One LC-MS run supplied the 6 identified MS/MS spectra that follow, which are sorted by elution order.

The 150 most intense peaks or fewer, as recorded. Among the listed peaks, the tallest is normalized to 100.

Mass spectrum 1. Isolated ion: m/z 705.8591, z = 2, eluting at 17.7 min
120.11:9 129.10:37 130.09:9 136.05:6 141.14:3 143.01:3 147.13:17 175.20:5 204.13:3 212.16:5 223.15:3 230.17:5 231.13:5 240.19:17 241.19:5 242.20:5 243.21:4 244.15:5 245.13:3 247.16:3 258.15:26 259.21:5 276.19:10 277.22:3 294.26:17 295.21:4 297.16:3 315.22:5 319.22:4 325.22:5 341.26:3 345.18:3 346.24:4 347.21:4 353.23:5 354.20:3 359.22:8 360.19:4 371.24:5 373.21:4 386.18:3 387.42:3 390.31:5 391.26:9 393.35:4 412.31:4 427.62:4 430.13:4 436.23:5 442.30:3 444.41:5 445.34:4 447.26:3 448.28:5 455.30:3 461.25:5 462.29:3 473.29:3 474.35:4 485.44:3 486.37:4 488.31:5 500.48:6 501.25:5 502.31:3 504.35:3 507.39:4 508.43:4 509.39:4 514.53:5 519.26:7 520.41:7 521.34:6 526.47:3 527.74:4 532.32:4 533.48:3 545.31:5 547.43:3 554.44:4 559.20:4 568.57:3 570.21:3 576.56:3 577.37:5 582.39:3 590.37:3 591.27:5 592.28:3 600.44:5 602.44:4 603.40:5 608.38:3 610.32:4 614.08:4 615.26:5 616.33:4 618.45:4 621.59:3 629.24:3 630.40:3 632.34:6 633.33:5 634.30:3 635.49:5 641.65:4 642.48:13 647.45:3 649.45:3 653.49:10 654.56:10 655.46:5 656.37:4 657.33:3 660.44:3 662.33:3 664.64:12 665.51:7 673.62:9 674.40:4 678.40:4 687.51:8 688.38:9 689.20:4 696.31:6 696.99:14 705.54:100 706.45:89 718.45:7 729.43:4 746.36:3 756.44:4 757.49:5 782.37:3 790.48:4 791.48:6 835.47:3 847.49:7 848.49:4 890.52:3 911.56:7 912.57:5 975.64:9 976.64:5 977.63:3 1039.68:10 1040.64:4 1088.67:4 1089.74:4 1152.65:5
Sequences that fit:
1) EQIKEM[Oxidation]NQVFK with an M+1 precursor [99%]
Backbone bonds with an ion: 8 of 10; Observed mass: 1409.704 Da (M+1 peak)
Ion assignments: [(147.13, "y1 +K"), (294.26, "y2 +F"), (393.35, "y3 +V"), (635.49, "y5 +NQ"), (782.37, "y6 +M[Oxidation]"), (911.56, "y7 +E"), (1039.68, "y8 +K"), (1152.65, "y9 +I"), (258.15, "b2 +EQ"), (371.24, "b3 +I"), (129.10, "y1-H2O"), (240.19, "b2-H2O"), (353.23, "b3-H2O"), (230.17, "a2"), (120.11, "imm. F"), (912.57, "y7 isotope"), (1040.64, "y8 isotope")]

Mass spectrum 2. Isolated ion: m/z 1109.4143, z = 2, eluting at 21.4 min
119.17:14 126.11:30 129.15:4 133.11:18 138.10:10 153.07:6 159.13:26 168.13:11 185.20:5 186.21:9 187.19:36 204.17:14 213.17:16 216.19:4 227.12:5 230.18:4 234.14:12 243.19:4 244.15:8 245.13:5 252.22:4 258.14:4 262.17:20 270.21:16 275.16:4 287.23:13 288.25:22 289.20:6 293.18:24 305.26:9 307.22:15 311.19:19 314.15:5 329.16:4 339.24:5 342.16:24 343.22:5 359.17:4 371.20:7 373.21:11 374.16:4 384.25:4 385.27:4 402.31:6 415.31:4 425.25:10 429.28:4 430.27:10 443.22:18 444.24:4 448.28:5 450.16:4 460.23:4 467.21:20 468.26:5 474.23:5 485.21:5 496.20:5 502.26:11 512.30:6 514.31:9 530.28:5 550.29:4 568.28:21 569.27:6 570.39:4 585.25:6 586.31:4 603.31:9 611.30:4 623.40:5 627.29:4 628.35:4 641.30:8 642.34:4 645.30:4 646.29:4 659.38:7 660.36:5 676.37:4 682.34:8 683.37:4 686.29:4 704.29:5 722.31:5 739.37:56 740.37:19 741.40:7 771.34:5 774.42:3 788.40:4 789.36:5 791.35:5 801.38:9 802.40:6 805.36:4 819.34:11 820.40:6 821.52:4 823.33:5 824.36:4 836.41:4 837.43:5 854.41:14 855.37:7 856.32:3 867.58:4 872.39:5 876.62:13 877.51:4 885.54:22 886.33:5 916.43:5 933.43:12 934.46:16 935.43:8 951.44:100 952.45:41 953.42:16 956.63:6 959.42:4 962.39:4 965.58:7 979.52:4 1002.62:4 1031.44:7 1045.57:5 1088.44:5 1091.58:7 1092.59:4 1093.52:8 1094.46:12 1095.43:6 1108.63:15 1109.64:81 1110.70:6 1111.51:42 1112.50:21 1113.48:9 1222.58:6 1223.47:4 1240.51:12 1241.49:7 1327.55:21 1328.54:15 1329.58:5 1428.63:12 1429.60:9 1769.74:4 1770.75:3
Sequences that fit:
1) SVTC[Carbamidomethyl]PDETSEC[Carbamidomethyl]PDGNTC[Carbamidomethyl]C[Carbamidomethyl]K with an M+1 precursor [99%]
Backbone bonds with an ion: 15 of 18; Observed mass: 2216.814 Da (M+1 peak)
Ion assignments: [(307.22, "y2 +C[Carbamidomethyl]K"), (467.21, "y3 +C[Carbamidomethyl]"), (568.28, "y4 +T"), (682.34, "y5 +N"), (739.37, "y6 +G"), (854.41, "y7 +D"), (951.44, "y8 +P"), (1111.51, "y9 +C[Carbamidomethyl]"), (1240.51, "y10 +E"), (1327.55, "y11 +S"), (1428.63, "y12 +T"), (1769.74, "y15 +PDE"), (885.54, "y15 2+"), (187.19, "b2 +SV"), (288.25, "b3 +T"), (448.28, "b4 +C[Carbamidomethyl]"), (660.36, "b6 +PD"), (789.36, "b7 +E"), (129.15, "y1-H2O"), (550.29, "y4-H2O"), (722.31, "y6-NH3"), (836.41, "y7-H2O"), (933.43, "y8-H2O"), (934.46, "y8-NH3"), (1093.52, "y9-H2O"), (1094.46, "y9-NH3"), (1222.58, "y10-H2O"), (876.62, "y15-H2O 2+"), (270.21, "b3-H2O"), (430.27, "b4-H2O"), (771.34, "b7-H2O"), (872.39, "b8-H2O"), (959.42, "b9-H2O"), (1088.44, "b10-H2O"), (159.13, "a2"), (468.26, "y3 isotope"), (569.27, "y4 isotope"), (683.37, "y5 isotope"), (740.37, "y6 isotope"), (855.37, "y7 isotope"), (935.43, "y8-NH3 isotope"), (952.45, "y8 isotope"), (1095.43, "y9-NH3 isotope"), (1112.50, "y9 isotope"), (1241.49, "y10 isotope"), (1328.54, "y11 isotope"), (1429.60, "y12 isotope"), (1770.75, "y15 isotope")]

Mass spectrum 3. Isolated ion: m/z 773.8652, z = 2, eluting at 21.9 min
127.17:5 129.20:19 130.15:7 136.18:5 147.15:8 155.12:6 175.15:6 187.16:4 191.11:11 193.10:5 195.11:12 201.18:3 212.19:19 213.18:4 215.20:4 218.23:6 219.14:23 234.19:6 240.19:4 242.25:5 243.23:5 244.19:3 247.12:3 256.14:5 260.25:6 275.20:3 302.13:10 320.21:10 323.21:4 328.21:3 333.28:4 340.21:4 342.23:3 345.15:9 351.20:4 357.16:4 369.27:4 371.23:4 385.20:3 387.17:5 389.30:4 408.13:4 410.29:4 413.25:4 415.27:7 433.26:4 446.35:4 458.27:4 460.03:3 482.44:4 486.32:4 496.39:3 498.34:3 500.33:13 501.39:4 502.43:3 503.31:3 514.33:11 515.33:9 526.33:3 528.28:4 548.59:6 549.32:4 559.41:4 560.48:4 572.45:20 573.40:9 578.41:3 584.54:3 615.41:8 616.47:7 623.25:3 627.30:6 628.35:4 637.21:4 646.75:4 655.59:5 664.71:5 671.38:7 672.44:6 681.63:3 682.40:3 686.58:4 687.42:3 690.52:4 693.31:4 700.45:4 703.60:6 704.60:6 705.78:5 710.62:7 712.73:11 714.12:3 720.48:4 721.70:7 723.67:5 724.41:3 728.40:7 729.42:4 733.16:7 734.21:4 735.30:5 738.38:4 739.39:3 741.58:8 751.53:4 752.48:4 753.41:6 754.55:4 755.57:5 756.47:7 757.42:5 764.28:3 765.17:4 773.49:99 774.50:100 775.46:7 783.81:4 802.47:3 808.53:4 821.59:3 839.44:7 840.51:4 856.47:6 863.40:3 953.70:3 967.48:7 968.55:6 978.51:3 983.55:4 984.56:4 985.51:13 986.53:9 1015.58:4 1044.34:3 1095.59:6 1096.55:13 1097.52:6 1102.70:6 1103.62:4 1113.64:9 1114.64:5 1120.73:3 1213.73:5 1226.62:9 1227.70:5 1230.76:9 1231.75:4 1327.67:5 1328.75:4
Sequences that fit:
1) M[Oxidation]ATLQEQLDHESK with an M+1 precursor [99%]
Backbone bonds with an ion: 10 of 12; Observed mass: 1545.716 Da (M+1 peak)
Ion assignments: [(147.15, "y1 +K"), (234.19, "y2 +S"), (500.33, "y4 +HE"), (615.41, "y5 +D"), (728.40, "y6 +L"), (856.47, "y7 +Q"), (985.51, "y8 +E"), (1113.64, "y9 +Q"), (1226.62, "y10 +L"), (1327.67, "y11 +T"), (219.14, "b2 +M[Oxidation]A"), (320.21, "b3 +T"), (433.26, "b4 +L"), (129.20, "y1-H2O"), (839.44, "y7-NH3"), (1095.59, "y9-H2O"), (201.18, "b2-H2O"), (302.13, "b3-H2O"), (415.27, "b4-H2O"), (191.11, "a2"), (501.39, "y4 isotope"), (729.42, "y6 isotope"), (840.51, "y7-NH3 isotope"), (986.53, "y8 isotope"), (1114.64, "y9 isotope"), (1227.70, "y10 isotope"), (1328.75, "y11 isotope")]

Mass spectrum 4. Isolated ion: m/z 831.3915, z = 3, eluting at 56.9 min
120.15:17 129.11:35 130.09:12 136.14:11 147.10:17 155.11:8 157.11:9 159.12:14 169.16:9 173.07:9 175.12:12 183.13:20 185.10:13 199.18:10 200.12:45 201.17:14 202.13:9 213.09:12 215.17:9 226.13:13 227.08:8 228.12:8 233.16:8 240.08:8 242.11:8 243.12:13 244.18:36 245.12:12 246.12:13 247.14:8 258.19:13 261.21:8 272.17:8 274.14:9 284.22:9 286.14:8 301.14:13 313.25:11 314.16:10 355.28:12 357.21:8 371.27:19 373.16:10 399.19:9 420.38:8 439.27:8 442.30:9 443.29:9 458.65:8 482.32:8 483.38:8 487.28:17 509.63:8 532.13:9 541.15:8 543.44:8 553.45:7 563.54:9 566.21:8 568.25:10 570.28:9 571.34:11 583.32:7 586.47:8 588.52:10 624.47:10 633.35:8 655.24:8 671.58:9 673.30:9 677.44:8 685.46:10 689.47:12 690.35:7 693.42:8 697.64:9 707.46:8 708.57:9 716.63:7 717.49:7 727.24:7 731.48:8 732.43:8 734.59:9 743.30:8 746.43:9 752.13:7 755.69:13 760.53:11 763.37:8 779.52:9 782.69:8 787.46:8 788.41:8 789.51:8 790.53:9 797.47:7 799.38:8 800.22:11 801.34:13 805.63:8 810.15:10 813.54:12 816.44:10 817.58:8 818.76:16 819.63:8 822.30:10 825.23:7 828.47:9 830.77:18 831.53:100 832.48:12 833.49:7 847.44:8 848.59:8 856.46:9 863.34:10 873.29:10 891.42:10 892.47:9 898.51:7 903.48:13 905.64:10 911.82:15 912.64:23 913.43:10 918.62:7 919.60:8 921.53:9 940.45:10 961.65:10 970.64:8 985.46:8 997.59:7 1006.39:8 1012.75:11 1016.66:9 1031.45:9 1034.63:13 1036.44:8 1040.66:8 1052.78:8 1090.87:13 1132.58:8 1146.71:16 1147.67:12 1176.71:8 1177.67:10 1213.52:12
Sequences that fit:
1) AQLEQVWEESDGLDKNEFEPK with an M+1 precursor [98%]
Backbone bonds with an ion: 13 of 20; Observed mass: 2491.153 Da (M+1 peak)
Ion assignments: [(147.10, "y1 +K"), (244.18, "y2 +P"), (373.16, "y3 +E"), (763.37, "y6 +NEF"), (891.42, "y7 +K"), (1006.39, "y8 +D"), (1176.71, "y10 +GL"), (818.76, "y14 2+"), (911.82, "y15 2+ +W"), (961.65, "y16 2+ +V"), (1146.71, "y19 2+ +LEQ"), (200.12, "b2 +AQ"), (313.25, "b3 +L"), (442.30, "b4 +E"), (570.28, "b5 +Q"), (129.11, "y1-H2O"), (183.13, "b2-NH3"), (120.15, "imm. F"), (159.12, "imm. W")]

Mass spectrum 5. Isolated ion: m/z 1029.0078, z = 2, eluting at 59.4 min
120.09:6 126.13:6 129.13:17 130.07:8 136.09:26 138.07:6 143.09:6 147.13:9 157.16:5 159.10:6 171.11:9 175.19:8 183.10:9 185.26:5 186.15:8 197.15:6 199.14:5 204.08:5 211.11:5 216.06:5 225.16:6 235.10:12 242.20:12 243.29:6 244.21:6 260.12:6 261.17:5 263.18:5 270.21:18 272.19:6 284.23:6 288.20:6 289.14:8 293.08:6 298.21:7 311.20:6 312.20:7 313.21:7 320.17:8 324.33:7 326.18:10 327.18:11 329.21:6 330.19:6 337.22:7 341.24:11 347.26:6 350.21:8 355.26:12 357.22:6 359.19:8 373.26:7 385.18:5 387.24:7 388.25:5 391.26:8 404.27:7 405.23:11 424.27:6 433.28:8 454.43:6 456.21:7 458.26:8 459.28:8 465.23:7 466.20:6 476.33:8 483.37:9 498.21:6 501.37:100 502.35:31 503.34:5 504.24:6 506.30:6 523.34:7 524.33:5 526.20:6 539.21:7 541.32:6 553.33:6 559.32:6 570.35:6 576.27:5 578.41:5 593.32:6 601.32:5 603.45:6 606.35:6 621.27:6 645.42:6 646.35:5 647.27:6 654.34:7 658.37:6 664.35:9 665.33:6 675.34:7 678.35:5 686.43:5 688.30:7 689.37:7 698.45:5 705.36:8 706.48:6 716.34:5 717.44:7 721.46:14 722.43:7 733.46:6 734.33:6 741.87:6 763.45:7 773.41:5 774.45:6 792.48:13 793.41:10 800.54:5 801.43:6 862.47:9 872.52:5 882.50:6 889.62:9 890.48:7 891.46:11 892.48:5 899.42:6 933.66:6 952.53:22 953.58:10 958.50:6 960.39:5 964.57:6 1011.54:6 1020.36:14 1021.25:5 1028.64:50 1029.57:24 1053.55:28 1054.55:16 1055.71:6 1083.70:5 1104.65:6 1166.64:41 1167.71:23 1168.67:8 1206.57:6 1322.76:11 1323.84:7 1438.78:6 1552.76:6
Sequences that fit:
1) LGVYADDGVLTC[Carbamidomethyl]AGYPGSLK with an M+1 precursor [99%]
Backbone bonds with an ion: 15 of 19; Observed mass: 2056.001 Da (M+1 peak)
Ion assignments: [(147.13, "y1 +K"), (347.26, "y3 +SL"), (404.27, "y4 +G"), (501.37, "y5 +P"), (664.35, "y6 +Y"), (721.46, "y7 +G"), (792.48, "y8 +A"), (952.53, "y9 +C[Carbamidomethyl]"), (1053.55, "y10 +T"), (1166.64, "y11 +L"), (1322.76, "y13 +GV"), (1552.76, "y15 +DD"), (171.11, "b2 +LG"), (270.21, "b3 +V"), (433.28, "b4 +Y"), (734.33, "b7 +ADD"), (890.48, "b9 +GV"), (1104.65, "b11 +LT"), (129.13, "y1-H2O"), (387.24, "y4-NH3"), (483.37, "y5-H2O"), (601.32, "b6-H2O"), (716.34, "b7-H2O"), (773.41, "b8-H2O"), (872.52, "b9-H2O"), (143.09, "a2"), (405.23, "a4"), (476.33, "a5"), (763.45, "a8"), (862.47, "a9"), (242.20, "a3 or y2-H2O"), (136.09, "imm. Y"), (502.35, "y5 isotope"), (722.43, "y7 isotope"), (953.58, "y9 isotope"), (1054.55, "y10 isotope"), (1167.71, "y11 isotope"), (1323.84, "y13 isotope")]

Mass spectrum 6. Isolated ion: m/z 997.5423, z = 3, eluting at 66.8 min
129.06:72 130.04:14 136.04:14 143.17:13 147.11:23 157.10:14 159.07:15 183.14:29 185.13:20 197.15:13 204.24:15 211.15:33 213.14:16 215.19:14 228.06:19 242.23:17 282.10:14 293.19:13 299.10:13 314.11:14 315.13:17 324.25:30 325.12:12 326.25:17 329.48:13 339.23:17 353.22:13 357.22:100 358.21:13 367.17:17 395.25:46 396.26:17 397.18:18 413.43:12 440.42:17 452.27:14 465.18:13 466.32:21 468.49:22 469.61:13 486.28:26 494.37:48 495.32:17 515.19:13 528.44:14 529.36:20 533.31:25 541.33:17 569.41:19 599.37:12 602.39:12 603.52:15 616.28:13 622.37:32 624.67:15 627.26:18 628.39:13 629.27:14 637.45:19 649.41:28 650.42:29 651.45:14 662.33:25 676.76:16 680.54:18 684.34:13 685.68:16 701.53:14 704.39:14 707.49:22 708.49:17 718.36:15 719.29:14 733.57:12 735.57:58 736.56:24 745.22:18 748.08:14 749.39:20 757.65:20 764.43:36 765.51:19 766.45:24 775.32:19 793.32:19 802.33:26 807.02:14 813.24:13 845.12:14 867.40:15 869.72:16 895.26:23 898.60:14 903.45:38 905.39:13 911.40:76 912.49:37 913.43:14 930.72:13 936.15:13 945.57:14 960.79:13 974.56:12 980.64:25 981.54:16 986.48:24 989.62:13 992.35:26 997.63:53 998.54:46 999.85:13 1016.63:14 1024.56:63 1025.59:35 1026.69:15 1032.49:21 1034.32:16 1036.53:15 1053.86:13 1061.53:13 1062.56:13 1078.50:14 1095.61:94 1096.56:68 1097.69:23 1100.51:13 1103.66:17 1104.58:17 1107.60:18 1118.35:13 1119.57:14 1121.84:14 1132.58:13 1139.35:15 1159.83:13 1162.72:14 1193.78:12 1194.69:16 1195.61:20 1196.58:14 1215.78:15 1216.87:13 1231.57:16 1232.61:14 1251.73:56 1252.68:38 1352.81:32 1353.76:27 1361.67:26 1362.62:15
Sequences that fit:
1) LKPLIAVPTTAGTGSETTGVAIFDYEPLK with an M+1 precursor [99%]
Backbone bonds with an ion: 15 of 28; Observed mass: 2989.605 Da (M+1 peak)
Ion assignments: [(147.11, "y1 +K"), (357.22, "y3 +PL"), (486.28, "y4 +E"), (649.41, "y5 +Y"), (764.43, "y6 +D"), (911.40, "y7 +F"), (1024.56, "y8 +I"), (1095.61, "y9 +A"), (1194.69, "y10 +V"), (1251.73, "y11 +G"), (1352.81, "y12 +T"), (242.23, "b2 +LK"), (452.27, "b4 +PL"), (735.57, "b7 +IAV"), (1162.72, "b12"), (898.60, "b19 2+"), (129.06, "y1-H2O"), (339.23, "b3 or y3-H2O"), (136.04, "imm. Y"), (358.21, "y3 isotope"), (736.56, "b7 isotope"), (765.51, "y6 isotope"), (912.49, "y7 isotope"), (1025.59, "y8 isotope"), (1096.56, "y9 isotope"), (1353.76, "y12 isotope")]

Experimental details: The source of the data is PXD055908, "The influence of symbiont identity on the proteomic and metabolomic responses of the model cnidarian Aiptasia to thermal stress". The biological source of the sample is Exaiptasia diaphana. The study asks how the identity of the dinoflagellate symbiont (native Breviolum minutum versus non-native Symbiodinium microadriaticum or Durusdinium trenchii) shapes the host proteome and metabolome response of the anemone Aiptasia to heat stress. Inoculated anemones were kept at control temperature or ramped to 32 °C, with 5 replicate jars per symbiont and temperature, and the host fraction was analysed. The sample: material: host tissue fraction (symbionts removed). Digestion enzyme: trypsin. Acquisition details: instrument Orbitrap Fusion Lumos, fragmentation HCD. Fragment masses are of low resolution, good to about 0.5 m/z.